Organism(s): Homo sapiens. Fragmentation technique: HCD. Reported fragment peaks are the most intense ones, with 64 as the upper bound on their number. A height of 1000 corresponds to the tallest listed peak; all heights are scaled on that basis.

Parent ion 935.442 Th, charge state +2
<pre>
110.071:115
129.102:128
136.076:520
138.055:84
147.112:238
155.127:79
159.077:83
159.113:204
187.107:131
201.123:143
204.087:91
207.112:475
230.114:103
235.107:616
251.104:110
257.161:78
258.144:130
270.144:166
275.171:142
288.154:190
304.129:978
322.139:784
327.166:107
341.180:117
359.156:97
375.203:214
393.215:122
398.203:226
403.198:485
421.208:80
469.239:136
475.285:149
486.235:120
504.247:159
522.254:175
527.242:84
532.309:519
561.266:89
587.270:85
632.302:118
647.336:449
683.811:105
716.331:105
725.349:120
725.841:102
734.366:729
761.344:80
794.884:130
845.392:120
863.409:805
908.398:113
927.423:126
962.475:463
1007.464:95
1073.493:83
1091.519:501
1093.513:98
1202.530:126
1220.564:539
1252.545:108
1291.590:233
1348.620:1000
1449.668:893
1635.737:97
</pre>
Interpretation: AYSVTGAEEVESN[+0.9840]GSLQK [high, 99%]
Molecular formula: C78H124N20O33; Calculated mass: 1868.8640 Da; Cleavages seen: 15 of 17; Protein match: Calpain-2 catalytic subunit (CAPN2, P17655); Protein's organism: Homo sapiens; Observed mass: 1868.869 Da; Order taken from the database: A1-Y2, S15-L16
Marked peaks:
- 129.102: y1-H2O
- 136.076: imm(Y)
- 147.112: y1
- 159.077: TG internal
- 159.113: SV-CO internal
- 187.107: SV internal
- 201.123: VT internal
- 207.112: a2
- 230.114: TGA internal
- 235.107: b2
- 251.104: YS internal
- 257.161: y2-H2O
- 258.144: y2-NH3
- 270.144: SVT-H2O internal
- 275.171: y2
- 288.154: SVT internal
- 304.129: b3-H2O
- 322.139: b3
- 359.156: TGAE internal
- 393.215: a4
- 403.198: b4-H2O
- 421.208: b4
- 475.285: y4
- 504.247: b5-H2O
- 522.254: b5
- 532.309: y5
- 561.266: b6-H2O
- 632.302: b7-H2O
- 647.336: y6
- 716.331: y14-H2O^2+
- 734.366: y7
- 761.344: b8-H2O
- 845.392: y8-H2O
- 863.409: y8
- 908.398: b9
- 962.475: y9
- 1007.464: b10
- 1091.519: y10
- 1220.564: y11
- 1291.590: y12
- 1348.620: y13
- 1449.668: y14